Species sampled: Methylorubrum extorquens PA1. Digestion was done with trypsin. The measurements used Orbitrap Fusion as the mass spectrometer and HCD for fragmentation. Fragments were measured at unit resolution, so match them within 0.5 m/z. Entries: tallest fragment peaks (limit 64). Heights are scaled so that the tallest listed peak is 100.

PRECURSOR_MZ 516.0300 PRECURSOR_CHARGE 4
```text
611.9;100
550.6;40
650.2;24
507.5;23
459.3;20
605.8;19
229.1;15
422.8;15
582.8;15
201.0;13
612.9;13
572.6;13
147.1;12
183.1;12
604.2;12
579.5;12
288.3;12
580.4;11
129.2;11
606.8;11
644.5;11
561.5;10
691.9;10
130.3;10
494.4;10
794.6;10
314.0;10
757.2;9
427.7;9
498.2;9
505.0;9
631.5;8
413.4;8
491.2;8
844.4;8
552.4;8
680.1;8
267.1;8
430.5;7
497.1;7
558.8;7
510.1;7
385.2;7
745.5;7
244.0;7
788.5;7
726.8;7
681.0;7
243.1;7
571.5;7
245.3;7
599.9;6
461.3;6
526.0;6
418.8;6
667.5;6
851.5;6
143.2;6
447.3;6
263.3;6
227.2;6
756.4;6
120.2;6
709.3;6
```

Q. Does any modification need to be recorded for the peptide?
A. No, none to report.

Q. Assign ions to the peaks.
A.
147.1  y1
745.5  y6
844.4  y7
422.8  y7²⁺
691.9  y12²⁺
756.4  y13²⁺
505.0  y13³⁺
550.6  y14³⁺
611.9  y16³⁺
229.1  b2
794.6  b14²⁺
129.2  y1-H2O
201.0  a2
579.5  y10²⁺ or y15³⁺

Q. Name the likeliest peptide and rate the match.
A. IDPSHEKPLAEVRDEVVK
Est. probability: 0.99

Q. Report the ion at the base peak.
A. It is y16³⁺ at m/z 611.9: the last 16 residues (PSHEKPLAEVRDEVVK), charge 3+.